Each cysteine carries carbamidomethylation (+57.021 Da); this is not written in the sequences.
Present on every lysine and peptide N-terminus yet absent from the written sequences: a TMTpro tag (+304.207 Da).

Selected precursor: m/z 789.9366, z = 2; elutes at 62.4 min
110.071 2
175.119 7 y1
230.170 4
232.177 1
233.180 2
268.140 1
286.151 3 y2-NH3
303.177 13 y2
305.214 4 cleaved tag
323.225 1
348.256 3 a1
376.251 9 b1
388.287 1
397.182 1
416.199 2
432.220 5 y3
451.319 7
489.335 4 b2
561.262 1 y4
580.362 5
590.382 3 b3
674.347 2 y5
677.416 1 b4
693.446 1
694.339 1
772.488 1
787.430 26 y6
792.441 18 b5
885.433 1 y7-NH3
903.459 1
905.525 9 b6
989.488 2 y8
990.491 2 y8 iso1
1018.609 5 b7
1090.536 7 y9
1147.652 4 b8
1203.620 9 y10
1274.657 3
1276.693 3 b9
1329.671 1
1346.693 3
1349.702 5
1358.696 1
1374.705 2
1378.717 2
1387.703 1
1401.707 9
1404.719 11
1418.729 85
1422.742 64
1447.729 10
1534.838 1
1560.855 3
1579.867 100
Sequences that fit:
#1 ALTSDILEEQR - 0.99
Modified residues: only the fixed ones
Elemental formula: C61[13C]7H116N16[15N]2O24
Theoretical neutral mass: 1577.8585 Da
Precursor mass error: +0.1 ppm
Intensity explained: 30%
Neutral mass: 1577.859 Da
Order not shown by the fragments: none

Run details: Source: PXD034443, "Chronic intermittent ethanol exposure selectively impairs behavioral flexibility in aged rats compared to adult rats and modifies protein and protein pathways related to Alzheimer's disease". This one is from Rattus norvegicus. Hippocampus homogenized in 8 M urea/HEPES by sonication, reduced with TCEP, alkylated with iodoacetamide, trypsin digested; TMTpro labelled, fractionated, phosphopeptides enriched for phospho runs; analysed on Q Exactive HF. The protease here was trypsin. Acquired on Q Exactive HF.